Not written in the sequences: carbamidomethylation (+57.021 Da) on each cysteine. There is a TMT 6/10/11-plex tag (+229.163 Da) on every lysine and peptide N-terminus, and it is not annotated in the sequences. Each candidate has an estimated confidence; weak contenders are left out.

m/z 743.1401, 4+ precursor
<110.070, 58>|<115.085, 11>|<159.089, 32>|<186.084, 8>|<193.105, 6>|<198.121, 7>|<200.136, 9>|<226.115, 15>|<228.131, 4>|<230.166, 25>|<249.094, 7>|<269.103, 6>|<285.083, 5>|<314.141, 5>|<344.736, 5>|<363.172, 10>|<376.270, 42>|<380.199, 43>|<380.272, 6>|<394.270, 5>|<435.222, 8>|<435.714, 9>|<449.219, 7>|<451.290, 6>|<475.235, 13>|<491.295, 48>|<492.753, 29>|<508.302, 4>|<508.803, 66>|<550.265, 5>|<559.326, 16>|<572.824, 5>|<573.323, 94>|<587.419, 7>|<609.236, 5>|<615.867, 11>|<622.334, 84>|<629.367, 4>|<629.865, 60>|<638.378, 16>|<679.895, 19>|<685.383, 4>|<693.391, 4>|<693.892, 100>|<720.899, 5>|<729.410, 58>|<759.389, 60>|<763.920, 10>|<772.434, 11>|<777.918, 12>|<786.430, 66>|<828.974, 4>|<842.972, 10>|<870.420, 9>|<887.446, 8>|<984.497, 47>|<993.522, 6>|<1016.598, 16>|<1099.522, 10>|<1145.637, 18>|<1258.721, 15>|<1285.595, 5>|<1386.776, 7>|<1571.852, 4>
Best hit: KTVNDELQANIWDPQHMDK - 99%
Chemical formula: C122[13C]12H212N31[15N]3O39S; Calculated monoisotopic mass: 2968.5685 Da; Mass error: -12.5 ppm; Protein's organism: Mus musculus; Order not fixed by the main ion series: none
Peak annotations:
ion	m/z
b8 2+	693.892
b6 2+	573.323
y3	622.334
b5 2+	508.803
b10 2+	786.430
b7 2+	629.865
y4	759.389
H immonium	110.070
b9 2+	729.410
y2	491.295
y6	984.497
y4 2+	380.199
y1	376.270
W immonium	159.089
y6 2+	492.753
intact tag	230.166
b6	1145.637
b5	1016.598
int PQ	226.115
b7	1258.721
b10-NH3 2+	777.918
y7	1099.522
b11 2+	842.972
int PQH	363.172
int NI-CO	200.136
y5-NH3 2+	435.714
y5-NH3	870.420
int AN	186.084
y5-H2O 2+	435.222
y5	887.446
b1	587.419
b8	1386.776
int PQ-CO	198.121
b13 2+	993.522
b4 2+	451.290
int HM	269.103
int PQHMD	609.236
y8	1285.595
b9-NH3 2+	720.899
int QAN	314.141
b3 2+	394.270
b2 2+	344.736
y7 2+	550.265
b8-NH3 2+	685.383
b10	1571.852
int NI	228.131

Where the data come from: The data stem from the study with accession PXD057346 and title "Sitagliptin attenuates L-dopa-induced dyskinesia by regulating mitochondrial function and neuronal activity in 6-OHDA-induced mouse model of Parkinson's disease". Material from Mus musculus was analysed. Sample conditions: run type: fraction series; material: striatum; mixed conditions: vehicle + L-dopa and sitagliptin + L-dopa; fraction: fraction 01. Proteins were proteolysed with trypsin. MS2 spectra: HCD, acquired on Orbitrap Exploris 240.